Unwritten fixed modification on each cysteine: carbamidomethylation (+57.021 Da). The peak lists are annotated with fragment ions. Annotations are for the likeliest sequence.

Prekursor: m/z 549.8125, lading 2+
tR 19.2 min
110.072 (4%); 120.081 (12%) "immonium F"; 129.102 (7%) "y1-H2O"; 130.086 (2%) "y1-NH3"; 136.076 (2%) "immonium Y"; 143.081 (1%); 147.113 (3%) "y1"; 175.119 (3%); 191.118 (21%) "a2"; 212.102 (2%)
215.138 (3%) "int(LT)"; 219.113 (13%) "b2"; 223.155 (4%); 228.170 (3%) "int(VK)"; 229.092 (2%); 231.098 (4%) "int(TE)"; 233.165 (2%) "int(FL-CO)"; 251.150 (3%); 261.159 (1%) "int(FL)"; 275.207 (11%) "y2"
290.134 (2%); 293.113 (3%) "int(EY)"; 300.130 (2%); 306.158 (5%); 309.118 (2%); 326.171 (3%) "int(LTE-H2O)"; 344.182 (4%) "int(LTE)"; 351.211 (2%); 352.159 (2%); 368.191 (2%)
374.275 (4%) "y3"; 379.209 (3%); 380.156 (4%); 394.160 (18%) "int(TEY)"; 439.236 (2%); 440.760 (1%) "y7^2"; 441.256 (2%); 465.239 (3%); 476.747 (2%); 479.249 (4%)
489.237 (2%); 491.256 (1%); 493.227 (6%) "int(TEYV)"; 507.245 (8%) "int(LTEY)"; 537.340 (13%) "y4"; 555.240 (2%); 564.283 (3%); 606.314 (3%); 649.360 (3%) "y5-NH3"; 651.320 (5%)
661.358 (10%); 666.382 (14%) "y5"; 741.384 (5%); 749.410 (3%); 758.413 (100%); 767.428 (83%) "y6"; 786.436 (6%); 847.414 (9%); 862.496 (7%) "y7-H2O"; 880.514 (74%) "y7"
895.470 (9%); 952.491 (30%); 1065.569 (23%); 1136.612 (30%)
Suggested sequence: AFLTEYVKK, probability 99%
Molecular formula: C53H83N11O14 | Monoisotopic mass: 1097.6121 Da | Mass error: -1.5 ppm | Matched intensity: 52% | Bonds covered: 7 of 8 | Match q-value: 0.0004 | Precursor neutral mass: 1097.610 Da | Order not fixed by the main ion series: A1-F2

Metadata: organism=Polytomella sp. SAG 198.80. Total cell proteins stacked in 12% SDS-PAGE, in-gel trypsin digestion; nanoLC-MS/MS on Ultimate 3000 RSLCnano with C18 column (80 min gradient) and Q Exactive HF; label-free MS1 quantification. Sample details: strain: SAG 198.80; material: cells; medium: HBP medium with butyrate (1 gC/L); time: exponential growth phase. Peptides were produced with trypsin as the protease. Acquisition was done on Q Exactive HF.